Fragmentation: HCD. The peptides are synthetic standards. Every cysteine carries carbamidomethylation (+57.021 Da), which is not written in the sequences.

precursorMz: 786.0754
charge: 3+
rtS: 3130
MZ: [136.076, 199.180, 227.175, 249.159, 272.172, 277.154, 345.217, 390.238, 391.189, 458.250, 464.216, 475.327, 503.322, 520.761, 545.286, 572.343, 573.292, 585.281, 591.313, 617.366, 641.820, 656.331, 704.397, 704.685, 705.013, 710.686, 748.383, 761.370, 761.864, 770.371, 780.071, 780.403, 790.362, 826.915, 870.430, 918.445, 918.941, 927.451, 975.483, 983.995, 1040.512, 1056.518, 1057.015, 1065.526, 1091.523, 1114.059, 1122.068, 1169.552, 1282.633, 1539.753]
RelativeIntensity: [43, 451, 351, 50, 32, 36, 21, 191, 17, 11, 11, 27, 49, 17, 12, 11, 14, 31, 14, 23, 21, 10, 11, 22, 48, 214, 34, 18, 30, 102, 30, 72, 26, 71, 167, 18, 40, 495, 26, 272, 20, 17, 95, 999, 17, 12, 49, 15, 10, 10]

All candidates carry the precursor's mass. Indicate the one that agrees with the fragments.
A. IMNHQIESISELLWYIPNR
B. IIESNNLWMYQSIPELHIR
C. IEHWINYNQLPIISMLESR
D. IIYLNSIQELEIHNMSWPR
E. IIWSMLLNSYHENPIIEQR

(D)
Matched b and y fragment ions: 3 for A, 3 for B, 3 for C, 23 for D and 3 for E.

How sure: high, 99%
Peaks accounted for: 136.076 (imm(Y)); 199.180 (a2); 227.175 (b2); 249.159 (internal IY-CO); 272.172 (y2); 277.154 (internal IY); 390.238 (b3); 458.250 (y3); 464.216 (y7 2+); 475.327 (a4); 503.322 (b4); 520.761 (y8 2+); 545.286 (y4); 585.281 (y9 2+); 617.366 (b5); 641.820 (y10 2+); 656.331 (y16 3+); 704.397 (b6); 710.686 (y17 3+); 748.383 (y18 3+); 761.370 (y12-H2O 2+); 761.864 (y12-NH3 2+); 770.371 (y12 2+); 780.071 (precursor-H2O 3+); 780.403 (precursor-NH3 3+); 790.362 (y6); 826.915 (y13 2+); 870.430 (y14 2+); 918.445 (y15-H2O 2+); 918.941 (y15-NH3 2+); 927.451 (y15 2+); 975.483 (y16-NH3 2+); 983.995 (y16 2+); 1040.512 (y8); 1056.518 (y17-H2O 2+); 1057.015 (y17-NH3 2+); 1065.526 (y17 2+); 1122.068 (y18 2+); 1169.552 (y9); 1282.633 (y10)